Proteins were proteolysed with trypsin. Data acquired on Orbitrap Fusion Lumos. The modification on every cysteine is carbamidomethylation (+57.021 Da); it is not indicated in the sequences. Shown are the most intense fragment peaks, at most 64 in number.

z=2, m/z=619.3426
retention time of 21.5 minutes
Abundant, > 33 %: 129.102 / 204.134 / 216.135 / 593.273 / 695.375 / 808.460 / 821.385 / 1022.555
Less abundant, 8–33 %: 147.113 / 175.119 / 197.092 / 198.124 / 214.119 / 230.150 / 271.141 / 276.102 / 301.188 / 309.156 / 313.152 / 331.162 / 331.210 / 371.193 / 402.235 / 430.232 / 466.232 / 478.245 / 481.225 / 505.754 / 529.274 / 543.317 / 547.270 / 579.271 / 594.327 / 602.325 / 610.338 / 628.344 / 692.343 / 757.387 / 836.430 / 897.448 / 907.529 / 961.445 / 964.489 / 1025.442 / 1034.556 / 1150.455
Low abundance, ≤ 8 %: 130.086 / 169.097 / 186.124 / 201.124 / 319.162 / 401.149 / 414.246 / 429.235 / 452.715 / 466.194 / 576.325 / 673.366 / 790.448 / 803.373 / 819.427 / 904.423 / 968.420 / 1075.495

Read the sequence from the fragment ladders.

Precursor m/z 619.3426, charge 2+, neutral mass 1236.671 Da.

y series, read from the C-terminus, starting from water plus a proton (19.018):
y1 147.113: +128.095 = K
y2 204.134: +57.021 = G
y3 319.162: +115.028 = D
y4 466.232: +147.070 = F
y5 594.327: +128.095 = K
y6 695.375: +101.048 = T
y7 808.460: +113.085 = L/I
y8 907.529: +99.069 = V
y9 1022.555: +115.026 = D
From the final y ion to the whole peptide (MH+): 215.12 = perhaps K + S (order unknown)

Take a proton (1.007) as the start and read the b series from the N-terminus:
b2 216.135: +215.128 = perhaps K + S (order unknown)
b3 331.162: +115.027 = D
b4 430.232: +99.070 = V
b5 543.317: +113.085 = L/I
b? 1034.556: +491.239 = residues left unassigned
From the end of the b ladder to the whole peptide (MH+, less water): 185.11 = perhaps G + K (order unknown)

So far the sequence reads (215.128 Da)DVLTKFDGK, with masses in place of the unread parts. I and L are not distinguished.

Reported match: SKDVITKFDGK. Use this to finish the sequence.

SK accounts for the 215.128 gap (calc. 215.127).
The peptide's calculated mass is 1236.671 Da.

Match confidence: 0.99
Labelled peaks:
- 129.102: y1-H2O
- 1022.555: y9
- 695.375: y6
- 808.460: y7
- 204.134: y2
- 216.135: b2
- 331.162: b3
- 907.529: y8
- 1034.556: b9
- 594.327: y5
- 466.232: y4
- 198.124: b2-H2O
- 430.232: b4
- 147.113: y1
- 610.338: precursor-H2O^2
- 313.152: b3-H2O
- 543.317: b5
- 402.235: a4
- 319.162: y3
- 186.124: y2-H2O
- 790.448: y7-H2O
- 429.235: int DVIT
- 130.086: y1-NH3
Likely interfering peptide: M[Oxidation]QQYAEQAVR (2+), giving y1 175.119, b2 276.102, y5 602.325, y6 673.366, y7 836.430, y8 964.489